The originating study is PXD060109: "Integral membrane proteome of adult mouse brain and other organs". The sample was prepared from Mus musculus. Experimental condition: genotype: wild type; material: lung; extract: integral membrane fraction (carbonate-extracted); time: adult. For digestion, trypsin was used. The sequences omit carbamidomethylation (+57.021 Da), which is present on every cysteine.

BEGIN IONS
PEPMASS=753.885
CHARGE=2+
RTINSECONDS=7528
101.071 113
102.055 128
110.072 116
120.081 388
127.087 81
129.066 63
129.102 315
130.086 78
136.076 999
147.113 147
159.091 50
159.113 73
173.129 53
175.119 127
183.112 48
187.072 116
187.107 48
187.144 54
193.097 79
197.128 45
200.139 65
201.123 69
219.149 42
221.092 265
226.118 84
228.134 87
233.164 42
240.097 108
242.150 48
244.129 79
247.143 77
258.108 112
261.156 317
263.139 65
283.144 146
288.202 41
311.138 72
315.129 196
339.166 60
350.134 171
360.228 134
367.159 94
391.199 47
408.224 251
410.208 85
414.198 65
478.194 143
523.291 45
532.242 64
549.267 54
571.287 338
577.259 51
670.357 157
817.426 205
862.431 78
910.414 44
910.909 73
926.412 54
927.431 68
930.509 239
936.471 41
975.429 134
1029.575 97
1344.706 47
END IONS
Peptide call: YGEQVLFVYFNK 99%
Modifications: none
Chemical formula: C74H103N15O19
Share of listed intensity explained: 78%
Cleavages seen: 10 of 11
From protein: Sideroflexin-2 (Sfxn2, Q925N2)
Organism: Mus musculus
Measured neutral mass: 1505.755 Da
Fragment annotation: imm. Q at 101.071 | imm. E at 102.055 | imm. F at 120.081 | y1-H2O at 129.102 | y1-NH3 at 130.086 | imm. Y at 136.076 | y1 at 147.113 | GE internal at 187.072 | a2 at 193.097 | QV-CO internal at 200.139 | FV-CO internal at 219.149 | b2 at 221.092 | QV internal at 228.134 | EQ-H2O internal at 240.097 | y2-NH3 at 244.129 | FV internal at 247.143 | EQ internal at 258.108 | y2 at 261.156 | VY internal at 263.139 | YF-CO internal at 283.144 | YF internal at 311.138 | GEQ internal at 315.129 | b3 at 350.134 | VLF internal at 360.228 | y3-NH3 at 391.199 | y3 at 408.224 | FVY internal at 410.208 | GEQV internal at 414.198 | b4 at 478.194 | LFVY internal at 523.291 | a5 at 549.267 | y4 at 571.287 | b5 at 577.259 | y5 at 670.357 | y6 at 817.426 | y7 at 930.509 | b8 at 936.471 | y8 at 1029.575